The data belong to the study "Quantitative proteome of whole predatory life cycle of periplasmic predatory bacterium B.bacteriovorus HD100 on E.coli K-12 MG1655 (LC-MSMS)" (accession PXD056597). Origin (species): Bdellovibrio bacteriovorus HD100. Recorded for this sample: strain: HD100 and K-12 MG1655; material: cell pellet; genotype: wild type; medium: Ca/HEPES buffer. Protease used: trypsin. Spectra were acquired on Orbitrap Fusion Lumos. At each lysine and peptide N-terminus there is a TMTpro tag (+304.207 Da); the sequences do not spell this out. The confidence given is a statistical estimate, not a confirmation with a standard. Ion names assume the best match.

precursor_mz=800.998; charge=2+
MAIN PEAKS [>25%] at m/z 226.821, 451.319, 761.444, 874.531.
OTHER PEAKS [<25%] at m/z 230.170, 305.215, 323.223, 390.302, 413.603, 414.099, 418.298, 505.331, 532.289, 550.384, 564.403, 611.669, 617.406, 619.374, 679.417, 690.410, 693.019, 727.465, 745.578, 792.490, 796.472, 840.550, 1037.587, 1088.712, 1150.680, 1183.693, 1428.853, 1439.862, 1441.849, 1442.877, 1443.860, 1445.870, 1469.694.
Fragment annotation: 451.319 (y(1)+ +K), 564.403 (y(2)+ +L), 727.465 (y(3)+ +Y), 840.550 (y(4)+ +L), 1183.693 (y(8)+), 418.298 (b(1)+ +L), 505.331 (b(2)+ +S), 619.374 (b(3)+ +N), 690.410 (b(4)+ +A), 761.444 (b(5)+ +A), 874.531 (b(6)+ +L), 1037.587 (b(7)+ +Y), 1150.680 (b(8)+ +L), 390.302 (a(1)+), 792.490 (parent-NH3++), 305.215 (cleaved tag)
Proposed peptides:
  LSNAALYLK [very strong, 99%]
Modifications: only the fixed ones
Calculated monoisotopic mass: 1599.9845 Da
Share of listed intensity explained: 52%
Backbone bonds with an ion: 8 of 8
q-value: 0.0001
Protein: Low specificity L-threonine aldolase protein (lta, Q6MM36)
Measured neutral mass: 1599.981 Da
Order taken from the database: none